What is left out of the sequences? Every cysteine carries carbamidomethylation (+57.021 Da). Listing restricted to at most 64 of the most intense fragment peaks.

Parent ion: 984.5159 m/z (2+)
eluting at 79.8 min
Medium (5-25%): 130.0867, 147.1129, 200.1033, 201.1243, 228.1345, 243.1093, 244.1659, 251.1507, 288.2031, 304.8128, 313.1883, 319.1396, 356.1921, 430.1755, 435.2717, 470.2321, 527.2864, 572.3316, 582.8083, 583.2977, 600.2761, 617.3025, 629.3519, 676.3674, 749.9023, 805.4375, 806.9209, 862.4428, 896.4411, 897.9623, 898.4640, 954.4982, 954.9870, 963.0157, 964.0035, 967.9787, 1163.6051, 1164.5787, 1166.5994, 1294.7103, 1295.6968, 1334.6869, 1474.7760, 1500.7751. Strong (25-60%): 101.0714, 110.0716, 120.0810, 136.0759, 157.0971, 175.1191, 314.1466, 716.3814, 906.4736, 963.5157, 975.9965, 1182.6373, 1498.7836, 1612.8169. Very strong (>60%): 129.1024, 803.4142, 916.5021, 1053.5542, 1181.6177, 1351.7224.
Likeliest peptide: (carb)-IAQNFGLQHLSSGHFLR
Reliability: confident, 99%
Formula: C88H134N28O24; Monoisotopic mass: 1967.0126 Da; Mass error: +2.4 ppm; Explained intensity: 80%; Backbone bonds with an ion: 16 of 16; Species: Homo sapiens
Peaks accounted for: 101.0714 immonium Q, 110.0716 immonium H, 120.0810 immonium F, 129.1024 a_1, 157.0971 b_1, 175.1191 y_1, 200.1033 int. AQ, 201.1243 int. LS, 228.1345 b_2, 243.1093 int. QN, 251.1507 int. HL, 288.2031 y_2, 314.1466 int. AQN, 319.1396 int. NFG, 356.1921 b_3, 435.2717 y_3, 470.2321 b_4, 527.2864 y_9²⁺, 572.3316 y_4, 582.8083 y_10-NH3²⁺, 600.2761 b_5-NH3, 617.3025 b_5, 629.3519 y_5, 676.3674 y_12²⁺, 716.3814 y_6, 749.9023 y_13²⁺, 803.4142 y_7, 806.9209 y_14²⁺, 862.4428 y_15-NH3²⁺, 897.9623 y_16-NH3²⁺, 898.4640 y_16-NH3²⁺ iso1, 906.4736 y_16²⁺, 916.5021 y_8, 975.9965 prec-NH3²⁺, 1053.5542 y_9, 1163.6051 y_10-H2O, 1164.5787 y_10-NH3, 1181.6177 y_10, 1294.7103 y_11, 1334.6869 y_12-NH3, 1351.7224 y_12, 1498.7836 y_13, 1612.8169 y_14

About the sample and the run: The analysed material came from Homo sapiens. The sample: material: liver tissue; method: LC-MS/MS, Q Exactive HF. Proteolytic enzyme: trypsin. Frag. method: HCD.